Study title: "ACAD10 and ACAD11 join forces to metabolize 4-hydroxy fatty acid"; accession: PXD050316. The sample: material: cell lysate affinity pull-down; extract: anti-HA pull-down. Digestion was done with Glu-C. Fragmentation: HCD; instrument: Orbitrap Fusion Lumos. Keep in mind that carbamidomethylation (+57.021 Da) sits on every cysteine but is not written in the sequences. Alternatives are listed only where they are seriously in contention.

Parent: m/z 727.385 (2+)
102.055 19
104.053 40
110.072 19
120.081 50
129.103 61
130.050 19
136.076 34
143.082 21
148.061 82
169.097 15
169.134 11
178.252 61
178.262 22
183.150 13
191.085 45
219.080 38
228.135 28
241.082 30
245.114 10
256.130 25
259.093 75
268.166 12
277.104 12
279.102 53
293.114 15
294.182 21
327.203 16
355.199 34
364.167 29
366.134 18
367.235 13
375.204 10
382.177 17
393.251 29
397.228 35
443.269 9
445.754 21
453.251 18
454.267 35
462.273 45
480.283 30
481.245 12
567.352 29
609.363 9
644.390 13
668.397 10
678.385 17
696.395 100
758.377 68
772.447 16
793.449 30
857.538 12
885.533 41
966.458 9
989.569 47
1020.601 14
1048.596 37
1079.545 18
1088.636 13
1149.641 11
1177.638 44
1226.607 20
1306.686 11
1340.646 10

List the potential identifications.
SPAVVLEPPVVSME
Assignment confidence: 0.99

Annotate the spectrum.
* 148.061 = y1
* 279.102 = y2
* 366.134 = y3
* 758.377 = y7
* 256.130 = b3
* 355.199 = b4
* 454.267 = b5
* 567.352 = b6
* 696.395 = b7
* 793.449 = b8
* 989.569 = b10
* 1088.636 = b11
* 130.050 = y1-H2O
* 678.385 = b7-H2O
* 228.135 = a3
* 327.203 = a4
* 668.397 = a7
* 268.166 = internal PAV
* 294.182 = internal PPV
* 367.235 = internal PAVV
* 393.251 = internal PPVV
* 480.283 = internal PPVVS
* 609.363 = internal PAVVLE
* 102.055 = immonium E
* 104.053 = immonium M

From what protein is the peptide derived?
Protein SON (SON, P18583), residues 182 to 195.

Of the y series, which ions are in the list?
y1, y2, y3 and y7.

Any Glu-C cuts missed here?
Zero missed sites.

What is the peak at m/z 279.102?
The identity of the m/z 279.102 peak is y2: the last 2 residues (ME), charge 1+.